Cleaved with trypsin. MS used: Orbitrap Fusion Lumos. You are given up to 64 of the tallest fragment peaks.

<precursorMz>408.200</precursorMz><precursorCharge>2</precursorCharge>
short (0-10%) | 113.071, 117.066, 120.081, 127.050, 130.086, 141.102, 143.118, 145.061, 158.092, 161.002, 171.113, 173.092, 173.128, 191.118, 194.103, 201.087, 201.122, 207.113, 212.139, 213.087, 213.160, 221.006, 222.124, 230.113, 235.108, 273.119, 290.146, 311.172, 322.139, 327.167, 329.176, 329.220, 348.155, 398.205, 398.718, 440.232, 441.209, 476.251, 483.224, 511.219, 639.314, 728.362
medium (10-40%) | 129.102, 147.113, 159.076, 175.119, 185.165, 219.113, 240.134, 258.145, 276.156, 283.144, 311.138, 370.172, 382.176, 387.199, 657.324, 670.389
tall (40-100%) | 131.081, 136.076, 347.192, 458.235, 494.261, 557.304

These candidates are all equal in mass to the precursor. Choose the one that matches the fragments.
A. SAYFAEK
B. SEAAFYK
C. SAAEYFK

The peptide is SAYFAEK (A). How many b and y ions match? 8 for A, 2 for B and 5 for C.

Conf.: very high, 99%
Labelled peaks: 131.08 -> a2, 136.08 -> immonium Y, 347.19 -> y3, 494.26 -> y4, 657.32 -> y5, 258.15 -> y2-H2O, 283.14 -> int YF-CO, 311.14 -> int YF, 276.16 -> y2, 159.08 -> b2, 147.11 -> y1, 382.18 -> int AYF, 129.10 -> y1-H2O, 219.11 -> int FA, 120.08 -> immonium F, 130.09 -> y1-NH3, 728.36 -> y6, 207.11 -> int AY-CO, 348.16 -> int FAE, 191.12 -> int FA-CO, 201.09 -> int AE, 235.11 -> int AY, 511.22 -> int YFAE, 173.09 -> int AE-CO, 322.14 -> b3, 639.31 -> y5-H2O, 476.25 -> y4-H2O